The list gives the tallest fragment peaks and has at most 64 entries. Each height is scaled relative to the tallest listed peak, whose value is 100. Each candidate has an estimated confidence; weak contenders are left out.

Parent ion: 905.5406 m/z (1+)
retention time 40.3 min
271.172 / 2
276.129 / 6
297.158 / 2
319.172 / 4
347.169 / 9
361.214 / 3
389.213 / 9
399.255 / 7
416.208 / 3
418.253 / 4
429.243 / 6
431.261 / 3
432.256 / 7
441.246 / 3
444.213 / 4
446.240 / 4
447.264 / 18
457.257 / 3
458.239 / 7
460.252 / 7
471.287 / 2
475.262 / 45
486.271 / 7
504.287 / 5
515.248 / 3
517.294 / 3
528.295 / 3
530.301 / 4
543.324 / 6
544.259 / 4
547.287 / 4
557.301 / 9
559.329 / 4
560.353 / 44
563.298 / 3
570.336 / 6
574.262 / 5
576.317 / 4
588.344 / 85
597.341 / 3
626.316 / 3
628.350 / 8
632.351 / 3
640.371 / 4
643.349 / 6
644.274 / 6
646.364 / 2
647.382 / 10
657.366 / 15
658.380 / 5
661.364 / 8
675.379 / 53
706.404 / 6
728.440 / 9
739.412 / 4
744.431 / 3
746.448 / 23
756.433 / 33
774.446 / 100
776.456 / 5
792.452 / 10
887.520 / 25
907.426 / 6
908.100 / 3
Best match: KAAGFISVL
How sure: near certain
Modifications: none
Theoretical neutral mass: 904.5382 Da
Precursor error: -5.4 ppm
Backbone bonds with an ion: 6 of 8
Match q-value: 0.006
Neutral mass: 904.533 Da
Order not shown by the fragments: K1-A2, G4-F5
Labelled peaks:
m/z 706.404: y7
m/z 271.172: b3
m/z 475.262: b5
m/z 588.344: b6
m/z 675.379: b7
m/z 774.446: b8
m/z 457.257: b5-H2O
m/z 458.239: b5-NH3
m/z 570.336: b6-H2O
m/z 657.366: b7-H2O
m/z 756.433: b8-H2O
m/z 447.264: a5
m/z 560.353: a6
m/z 647.382: a7
m/z 746.448: a8
m/z 887.520: parent-H2O
m/z 276.129: int. AGF
m/z 347.169: int. AAGF
m/z 389.213: int. AGFI
m/z 658.380: b7-H2O M+1

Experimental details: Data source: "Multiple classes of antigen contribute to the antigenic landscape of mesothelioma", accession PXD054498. Derived from Homo sapiens. The sample: material: pleural effusion cells; clinical group: epithelioid malignant pleural mesothelioma; extract: HLA class I peptides (W6/32 immunoprecipitation). Sample preparation did not include digestion with a protease. Data were collected on Bruker Daltonics timsTOF series.